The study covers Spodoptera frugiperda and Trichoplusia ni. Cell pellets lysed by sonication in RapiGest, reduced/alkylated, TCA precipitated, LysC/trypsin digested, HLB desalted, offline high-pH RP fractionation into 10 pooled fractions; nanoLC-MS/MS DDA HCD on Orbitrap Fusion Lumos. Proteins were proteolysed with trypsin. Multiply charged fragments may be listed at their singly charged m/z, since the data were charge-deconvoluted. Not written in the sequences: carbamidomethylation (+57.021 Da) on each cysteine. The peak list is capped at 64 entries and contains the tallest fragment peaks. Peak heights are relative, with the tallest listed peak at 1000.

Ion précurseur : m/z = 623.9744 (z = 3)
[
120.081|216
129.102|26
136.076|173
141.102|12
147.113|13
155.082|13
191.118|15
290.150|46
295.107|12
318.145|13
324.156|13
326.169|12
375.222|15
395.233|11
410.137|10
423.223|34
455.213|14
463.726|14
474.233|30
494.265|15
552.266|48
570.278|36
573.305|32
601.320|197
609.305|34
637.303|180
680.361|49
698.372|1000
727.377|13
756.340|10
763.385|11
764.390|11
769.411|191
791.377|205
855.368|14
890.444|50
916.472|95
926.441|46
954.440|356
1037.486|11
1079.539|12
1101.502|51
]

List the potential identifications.
  KDFM[+15.9949]VPGYFAPPEVEK 99%

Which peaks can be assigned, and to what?
y1 at 147.113; y3 at 375.222; y5 at 601.320; y6 at 698.372; y7 at 769.411; y8 at 916.472; y9 at 1079.539; b5 at 637.303; b7 at 791.377; b8 at 954.440; b9 at 1101.502; y1-H2O at 129.102; y6-H2O at 680.361; b4-CH4SO at 474.233; b5-CH4SO at 573.305; b7-CH4SO at 727.377; b8-CH4SO at 890.444; a5 at 609.305; a7 at 763.385; a8 at 926.441; int. PG at 155.082; int. PGY at 318.145; int. PPE at 324.156; int. PEV at 326.169; int. DFM[+15.9949] at 410.137; int. PPEV at 423.223; int. PEVE at 455.213; int. PPEVE at 552.266; Imm-F at 120.081; Imm-Y at 136.076

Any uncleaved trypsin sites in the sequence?
missed=1; after K1.

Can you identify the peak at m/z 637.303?
The annotation at m/z 637.303 is b5, which stands for the first 5 residues (KDFMV), charge 1+.